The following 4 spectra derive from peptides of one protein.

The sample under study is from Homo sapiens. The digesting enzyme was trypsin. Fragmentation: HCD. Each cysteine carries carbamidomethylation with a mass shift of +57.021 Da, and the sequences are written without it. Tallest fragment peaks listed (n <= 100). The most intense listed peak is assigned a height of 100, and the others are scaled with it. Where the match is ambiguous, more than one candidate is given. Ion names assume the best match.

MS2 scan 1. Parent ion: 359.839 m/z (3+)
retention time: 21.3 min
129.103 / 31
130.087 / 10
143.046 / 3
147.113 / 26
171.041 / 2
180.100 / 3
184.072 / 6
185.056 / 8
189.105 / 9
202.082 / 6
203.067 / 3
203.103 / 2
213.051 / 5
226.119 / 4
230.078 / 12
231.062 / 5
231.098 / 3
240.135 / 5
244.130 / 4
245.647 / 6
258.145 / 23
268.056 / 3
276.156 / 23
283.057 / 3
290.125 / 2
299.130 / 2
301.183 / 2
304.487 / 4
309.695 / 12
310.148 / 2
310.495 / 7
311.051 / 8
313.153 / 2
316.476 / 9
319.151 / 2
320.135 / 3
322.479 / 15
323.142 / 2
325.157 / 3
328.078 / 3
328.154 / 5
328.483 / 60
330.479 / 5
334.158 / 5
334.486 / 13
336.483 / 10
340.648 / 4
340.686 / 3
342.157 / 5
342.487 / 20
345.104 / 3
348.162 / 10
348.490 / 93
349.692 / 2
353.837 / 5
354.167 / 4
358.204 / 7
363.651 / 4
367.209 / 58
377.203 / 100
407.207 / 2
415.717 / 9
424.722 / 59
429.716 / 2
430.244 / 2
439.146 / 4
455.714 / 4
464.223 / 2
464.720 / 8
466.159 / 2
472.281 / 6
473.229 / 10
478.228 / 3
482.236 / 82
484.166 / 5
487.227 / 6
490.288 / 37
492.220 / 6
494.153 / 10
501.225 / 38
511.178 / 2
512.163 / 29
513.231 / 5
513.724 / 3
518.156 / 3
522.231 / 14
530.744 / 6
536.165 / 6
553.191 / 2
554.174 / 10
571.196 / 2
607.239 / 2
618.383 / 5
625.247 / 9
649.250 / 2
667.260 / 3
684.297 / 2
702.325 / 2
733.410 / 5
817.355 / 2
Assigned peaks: 147.113 = y1+, 276.156 = y2+, 377.203 = y3+, 189.105 = y3++, 490.288 = y4+, 245.647 = y4++, 618.383 = y5+, 309.695 = y5++, 733.410 = y6+, 367.209 = y6++, 424.722 = y7++, 482.236 = y8++, 230.078 = b2+, 345.104 = b3+, 129.103 = y1-H2O+, 130.087 = y1-NH3+, 258.145 = y2-H2O+, 180.100 = y3-H2O++, 472.281 = y4-H2O+, 301.183 = y5-NH3++, 358.204 = y6-H2O++, 415.717 = y7-H2O++, 473.229 = y8-H2O++, 213.051 = b2-NH3+, 328.078 = b3-NH3+, 571.196 = b5-NH3+, 342.157 = b6-H2O++, 202.082 = a2+, 353.837 = precursor-H2O+++, 354.167 = precursor-NH3+++, 203.067 = int DD-CO, 203.103 = int TE-CO, 231.062 = int DD, 231.098 = int TE, 244.130 = int DK
Putative peptide: NDDDKLTEK (99%)

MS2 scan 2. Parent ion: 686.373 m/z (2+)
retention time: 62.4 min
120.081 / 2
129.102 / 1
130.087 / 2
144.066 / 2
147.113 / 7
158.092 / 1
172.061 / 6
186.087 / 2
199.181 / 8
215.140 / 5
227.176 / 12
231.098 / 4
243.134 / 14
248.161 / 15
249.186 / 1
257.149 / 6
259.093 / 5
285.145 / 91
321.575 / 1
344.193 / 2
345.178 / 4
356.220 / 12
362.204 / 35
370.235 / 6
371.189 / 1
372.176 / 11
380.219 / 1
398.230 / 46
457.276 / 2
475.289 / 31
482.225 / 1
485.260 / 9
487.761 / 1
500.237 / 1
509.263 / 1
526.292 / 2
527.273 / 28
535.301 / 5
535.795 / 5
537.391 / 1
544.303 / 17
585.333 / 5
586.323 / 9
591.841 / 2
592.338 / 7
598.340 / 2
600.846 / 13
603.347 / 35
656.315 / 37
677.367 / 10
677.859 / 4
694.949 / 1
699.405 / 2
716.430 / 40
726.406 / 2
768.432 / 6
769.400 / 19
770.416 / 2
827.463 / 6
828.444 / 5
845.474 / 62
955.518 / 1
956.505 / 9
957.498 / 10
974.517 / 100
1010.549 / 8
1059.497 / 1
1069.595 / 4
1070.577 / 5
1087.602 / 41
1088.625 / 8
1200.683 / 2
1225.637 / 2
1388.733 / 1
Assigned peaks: 147.113 = y1+, 248.161 = y2+, 362.204 = y3+, 475.289 = y4+, 603.347 = y5+, 716.430 = y6+, 845.474 = y7+, 974.517 = y8+, 487.761 = y8++, 1087.602 = y9+, 544.303 = y9++, 1200.683 = y10+, 600.846 = y10++, 172.061 = b1+, 285.145 = b2+, 398.230 = b3+, 527.273 = b4+, 656.315 = b5+, 769.400 = b6+, 1010.549 = b8+, 1225.637 = b10+, 129.102 = y1-H2O+, 130.087 = y1-NH3+, 344.193 = y3-H2O+, 345.178 = y3-NH3+, 457.276 = y4-H2O+, 585.333 = y5-H2O+, 586.323 = y5-NH3+, 699.405 = y6-NH3+, 827.463 = y7-H2O+, 828.444 = y7-NH3+, 956.505 = y8-H2O+, 957.498 = y8-NH3+, 1069.595 = y9-H2O+, 1070.577 = y9-NH3+, 535.301 = y9-H2O++, 535.795 = y9-NH3++, 591.841 = y10-H2O++, 592.338 = y10-NH3++, 380.219 = b3-H2O+, 509.263 = b4-H2O+, 144.066 = a1+, 257.149 = a2+, 370.235 = a3+, 677.367 = precursor-H2O++, 677.859 = precursor-NH3++, 199.181 = int IL-CO, 215.140 = int LE-CO, 227.176 = int IL, 231.098 = int EE-CO, 243.134 = int LE, 259.093 = int EE, 356.220 = int ILE, 372.176 = int LEE, 485.260 = int ILEE, 500.237 = int EELQ
Putative peptide: [Acetyl]-EILEELQLNTK (99%)

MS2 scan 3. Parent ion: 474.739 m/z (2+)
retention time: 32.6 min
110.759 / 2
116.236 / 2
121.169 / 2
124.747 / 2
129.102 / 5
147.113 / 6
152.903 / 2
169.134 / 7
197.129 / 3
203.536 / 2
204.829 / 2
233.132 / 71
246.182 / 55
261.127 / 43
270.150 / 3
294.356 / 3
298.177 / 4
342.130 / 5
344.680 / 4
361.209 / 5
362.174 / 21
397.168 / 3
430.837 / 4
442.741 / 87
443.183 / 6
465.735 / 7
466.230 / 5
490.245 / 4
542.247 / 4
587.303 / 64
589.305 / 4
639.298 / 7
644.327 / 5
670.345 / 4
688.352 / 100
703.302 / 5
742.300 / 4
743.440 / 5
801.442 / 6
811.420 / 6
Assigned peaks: 147.113 = y1+, 246.182 = y2+, 361.209 = y3+, 490.245 = y4+, 587.303 = y5+, 688.352 = y6+, 344.680 = y6++, 801.442 = y7+, 261.127 = b2+, 362.174 = b3+, 703.302 = b6+, 129.102 = y1-H2O+, 670.345 = y6-H2O+, 197.129 = b2-CH4SO+, 298.177 = b3-CH4SO+, 639.298 = b6-CH4SO+, 233.132 = a2+, 442.741 = precursor-CH4SO++, 465.735 = precursor-H2O++, 466.230 = precursor-NH3++, 342.130 = int PED
Putative peptide: M[Oxidation]ITPEDVK (99%)

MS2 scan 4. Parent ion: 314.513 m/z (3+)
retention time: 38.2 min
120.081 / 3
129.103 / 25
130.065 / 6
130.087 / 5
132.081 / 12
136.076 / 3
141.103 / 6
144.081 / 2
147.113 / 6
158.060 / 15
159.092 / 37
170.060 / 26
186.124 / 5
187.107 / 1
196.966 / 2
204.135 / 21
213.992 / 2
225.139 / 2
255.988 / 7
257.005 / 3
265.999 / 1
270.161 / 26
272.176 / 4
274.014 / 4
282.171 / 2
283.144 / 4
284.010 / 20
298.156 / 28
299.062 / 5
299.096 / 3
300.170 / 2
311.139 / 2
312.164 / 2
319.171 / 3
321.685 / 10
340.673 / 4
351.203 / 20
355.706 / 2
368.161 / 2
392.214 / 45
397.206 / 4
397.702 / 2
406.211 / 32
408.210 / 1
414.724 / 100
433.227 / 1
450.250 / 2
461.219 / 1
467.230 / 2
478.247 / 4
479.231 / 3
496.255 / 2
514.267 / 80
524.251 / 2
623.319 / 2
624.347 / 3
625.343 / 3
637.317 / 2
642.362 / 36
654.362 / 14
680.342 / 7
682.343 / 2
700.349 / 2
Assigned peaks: 147.113 = y1+, 204.135 = y2+, 351.203 = y3+, 514.267 = y4+, 642.362 = y5+, 321.685 = y5++, 414.724 = y6++, 300.170 = b2+, 129.103 = y1-H2O+, 130.087 = y1-NH3+, 186.124 = y2-H2O+, 187.107 = y2-NH3+, 496.255 = y4-H2O+, 406.211 = y6-NH3++, 272.176 = a2+, 283.144 = int YF-CO, 311.139 = int YF, 368.161 = int YFG, 478.247 = int WKY, 120.081 = immonium F, 136.076 = immonium Y, 159.092 = immonium W
Putative peptide: IWKYFGK (99%)

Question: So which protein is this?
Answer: Recoverin (RCVRN, P35243).

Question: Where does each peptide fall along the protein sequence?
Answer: EILEELQLNTK (12-22), MITPEDVK (132-139), IWKYFGK (155-161), NDDDKLTEK (162-170).

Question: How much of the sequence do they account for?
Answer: Coverage 18% (35/200 residues).